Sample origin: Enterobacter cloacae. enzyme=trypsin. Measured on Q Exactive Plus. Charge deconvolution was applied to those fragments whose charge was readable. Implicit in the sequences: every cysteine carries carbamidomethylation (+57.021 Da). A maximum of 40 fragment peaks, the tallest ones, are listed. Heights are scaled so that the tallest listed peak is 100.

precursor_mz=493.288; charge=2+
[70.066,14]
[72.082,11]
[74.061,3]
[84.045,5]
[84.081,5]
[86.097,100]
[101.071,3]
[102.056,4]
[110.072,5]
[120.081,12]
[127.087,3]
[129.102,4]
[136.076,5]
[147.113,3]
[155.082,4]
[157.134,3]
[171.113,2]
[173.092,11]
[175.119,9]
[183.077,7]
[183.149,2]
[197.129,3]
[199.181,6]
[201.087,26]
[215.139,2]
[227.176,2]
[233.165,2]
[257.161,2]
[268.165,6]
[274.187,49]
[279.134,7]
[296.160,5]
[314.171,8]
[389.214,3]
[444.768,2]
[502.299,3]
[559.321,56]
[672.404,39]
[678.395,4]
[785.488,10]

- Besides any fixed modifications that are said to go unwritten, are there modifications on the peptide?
  No modification to report.

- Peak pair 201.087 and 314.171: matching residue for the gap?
  The gap is 113.084, which matches leucine or isoleucine (L/I), residue mass 113.084.

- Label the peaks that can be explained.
  72.082 is imm. V | 84.045 is imm. E-18 | 86.097 is imm. L/I | 102.056 is a1 | 171.113 is int(LG) | 173.092 is a2 | 175.119 is y1 | 183.077 is b2-18 | 199.181 is int(IL-28) | 201.087 is b2 | 227.176 is int(IL) | 257.161 is y2-17 | 274.187 is y2 | 296.160 is b3-18 | 314.171 is b3 | 389.214 is y3 | 502.299 is y4 | 559.321 is y5 | 672.404 is y6 | 785.488 is y7

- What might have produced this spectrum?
  EAILGLDVR
How sure: very strong
Could also be: none close

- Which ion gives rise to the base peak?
  m/z: 86.097 | Ion: imm. L/I | Description: the immonium ion of leucine or isoleucine

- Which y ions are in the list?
  y1, y2, y3, y4, y5, y6 and y7.

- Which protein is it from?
  Anaerobic glycerol-3-phosphate dehydrogenase subunit B (glpB, A0A7H8UI39), residues 314 to 322.

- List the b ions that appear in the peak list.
  b2 and b3.